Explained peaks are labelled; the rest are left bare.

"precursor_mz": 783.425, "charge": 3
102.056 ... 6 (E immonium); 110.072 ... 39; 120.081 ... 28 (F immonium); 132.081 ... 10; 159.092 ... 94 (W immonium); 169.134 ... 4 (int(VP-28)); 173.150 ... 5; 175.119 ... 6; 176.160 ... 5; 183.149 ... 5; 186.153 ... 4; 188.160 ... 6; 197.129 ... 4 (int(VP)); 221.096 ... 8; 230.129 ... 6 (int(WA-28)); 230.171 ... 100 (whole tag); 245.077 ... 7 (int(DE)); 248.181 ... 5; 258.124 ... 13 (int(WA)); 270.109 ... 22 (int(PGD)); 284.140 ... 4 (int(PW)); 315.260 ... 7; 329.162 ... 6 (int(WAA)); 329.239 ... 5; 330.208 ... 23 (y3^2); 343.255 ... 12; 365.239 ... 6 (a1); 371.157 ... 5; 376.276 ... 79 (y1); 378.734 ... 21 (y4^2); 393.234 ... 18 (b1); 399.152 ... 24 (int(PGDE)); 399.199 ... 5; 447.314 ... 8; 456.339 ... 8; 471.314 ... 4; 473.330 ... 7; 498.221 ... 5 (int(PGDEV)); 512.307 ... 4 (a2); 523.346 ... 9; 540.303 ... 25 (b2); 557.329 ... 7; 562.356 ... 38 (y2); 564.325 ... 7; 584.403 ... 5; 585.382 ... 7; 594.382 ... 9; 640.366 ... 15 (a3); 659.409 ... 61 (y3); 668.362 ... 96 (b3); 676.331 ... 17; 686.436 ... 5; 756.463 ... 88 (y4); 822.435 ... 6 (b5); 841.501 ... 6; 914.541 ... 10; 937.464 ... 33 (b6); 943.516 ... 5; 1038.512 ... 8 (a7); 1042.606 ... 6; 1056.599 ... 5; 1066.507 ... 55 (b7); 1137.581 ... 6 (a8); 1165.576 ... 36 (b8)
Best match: (+229.16)-YFQPGDEVWAAVPPWK(+229.16)
Posterior probability: 0.99
Mods: a TMT 6/10/11-plex tag on the N-terminus and a TMT 6/10/11-plex tag on K16
Elemental formula: C109[13C]8H164N22[15N]2O27
Monoisotopic mass: 2347.2407 Da
Matched intensity: 79%
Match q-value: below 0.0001
Protein match: NAD(P)H oxidoreductase RTN4IP1, mitochondrial (Rtn4ip1, Q924D0)
Location: 136-151
Taxon: Mus musculus
Neutral mass: 2347.253 Da

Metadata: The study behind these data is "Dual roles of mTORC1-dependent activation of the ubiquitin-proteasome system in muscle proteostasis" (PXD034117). Sample organism: Mus musculus. Recorded for this sample: material: skeletal muscle. Protein digestion was performed with trypsin. Instrument: Q Exactive HF.